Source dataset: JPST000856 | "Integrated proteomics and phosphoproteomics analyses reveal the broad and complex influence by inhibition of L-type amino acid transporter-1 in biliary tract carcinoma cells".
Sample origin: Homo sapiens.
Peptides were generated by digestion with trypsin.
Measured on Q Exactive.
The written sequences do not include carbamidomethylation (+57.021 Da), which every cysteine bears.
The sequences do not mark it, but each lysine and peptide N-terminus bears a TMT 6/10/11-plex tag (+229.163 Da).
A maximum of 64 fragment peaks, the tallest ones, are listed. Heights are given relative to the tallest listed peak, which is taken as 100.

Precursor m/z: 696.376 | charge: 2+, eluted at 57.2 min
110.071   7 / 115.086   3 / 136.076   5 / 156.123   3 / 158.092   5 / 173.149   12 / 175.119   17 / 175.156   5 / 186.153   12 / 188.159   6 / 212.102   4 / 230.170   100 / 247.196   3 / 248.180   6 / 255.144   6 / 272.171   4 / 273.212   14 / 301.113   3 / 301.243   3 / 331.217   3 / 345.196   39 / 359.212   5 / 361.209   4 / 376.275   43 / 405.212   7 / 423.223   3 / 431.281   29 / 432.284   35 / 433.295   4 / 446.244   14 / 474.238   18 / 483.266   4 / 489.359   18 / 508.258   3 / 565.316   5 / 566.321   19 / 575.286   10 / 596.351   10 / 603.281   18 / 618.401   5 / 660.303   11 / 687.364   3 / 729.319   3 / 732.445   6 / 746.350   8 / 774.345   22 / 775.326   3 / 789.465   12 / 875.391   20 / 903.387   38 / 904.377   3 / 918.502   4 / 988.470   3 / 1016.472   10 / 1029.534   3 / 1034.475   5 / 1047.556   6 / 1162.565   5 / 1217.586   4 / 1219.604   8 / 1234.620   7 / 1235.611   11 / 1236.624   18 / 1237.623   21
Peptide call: DEEGNEIK
Posterior probability: 99%
Molecular formula: C53[13C]8H100N12[15N]2O22
Bonds covered: 7 of 7
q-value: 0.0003
Source protein: RNA polymerase-associated protein LEO1 (LEO1, Q8WVC0)
Species: Homo sapiens
Order not fixed by the main ion series: none
Peak assignments: 230.170 cleaved tag, 301.113 int EGN, 345.196 b1, 376.275 y1, 446.244 a2, 474.238 b2, 489.359 y2, 575.286 a3, 603.281 b3, 618.401 y3, 660.303 b4, 687.364 precursor-H2O 2+, 732.445 y4, 746.350 a5, 774.345 b5, 789.465 y5, 875.391 a6, 903.387 b6, 918.502 y6, 988.470 a7, 1016.472 b7, 1029.534 y7-H2O, 1047.556 y7